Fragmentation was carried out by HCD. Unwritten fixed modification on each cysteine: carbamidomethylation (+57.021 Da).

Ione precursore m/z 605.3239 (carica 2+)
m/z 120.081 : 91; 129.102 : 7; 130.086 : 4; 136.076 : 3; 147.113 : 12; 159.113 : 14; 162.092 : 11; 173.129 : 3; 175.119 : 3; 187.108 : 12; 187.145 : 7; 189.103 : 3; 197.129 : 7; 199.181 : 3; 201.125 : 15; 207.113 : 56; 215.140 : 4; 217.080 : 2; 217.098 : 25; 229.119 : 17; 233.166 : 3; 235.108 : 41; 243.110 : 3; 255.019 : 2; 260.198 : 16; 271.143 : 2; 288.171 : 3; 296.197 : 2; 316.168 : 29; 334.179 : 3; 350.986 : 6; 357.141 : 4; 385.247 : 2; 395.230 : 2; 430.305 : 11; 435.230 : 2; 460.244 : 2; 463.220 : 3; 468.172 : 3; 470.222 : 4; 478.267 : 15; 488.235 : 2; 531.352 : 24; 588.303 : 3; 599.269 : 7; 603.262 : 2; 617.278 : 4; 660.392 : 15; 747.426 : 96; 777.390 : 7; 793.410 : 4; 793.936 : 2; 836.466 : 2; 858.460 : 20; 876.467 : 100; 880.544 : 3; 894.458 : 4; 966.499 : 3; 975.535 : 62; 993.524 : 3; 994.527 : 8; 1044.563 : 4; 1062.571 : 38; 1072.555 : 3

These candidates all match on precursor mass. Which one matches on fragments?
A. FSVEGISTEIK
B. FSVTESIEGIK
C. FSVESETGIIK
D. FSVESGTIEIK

C (FSVESETGIIK). In terms of matched b and y ions, the counts are 9 for A, 8 for B, 12 for C and 10 for D.

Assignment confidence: 99%
Fragment assignments:
876.467  y8
747.426  y7
120.081  imm. F
975.535  y9
207.113  a2
235.108  b2
1062.571  y10
316.168  b3-H2O
217.098  b2-H2O
531.352  y5
858.460  y8-H2O
229.119  internal-VE
260.198  y2
201.125  internal-VE-CO
660.392  y6
159.113  internal-SV-CO
147.113  y1
187.108  internal-SV
430.305  y4
129.102  y1-H2O
1044.563  y10-H2O
130.086  y1-NH3
463.220  b4
334.179  b3
217.080  internal-ES
385.247  internal-TGII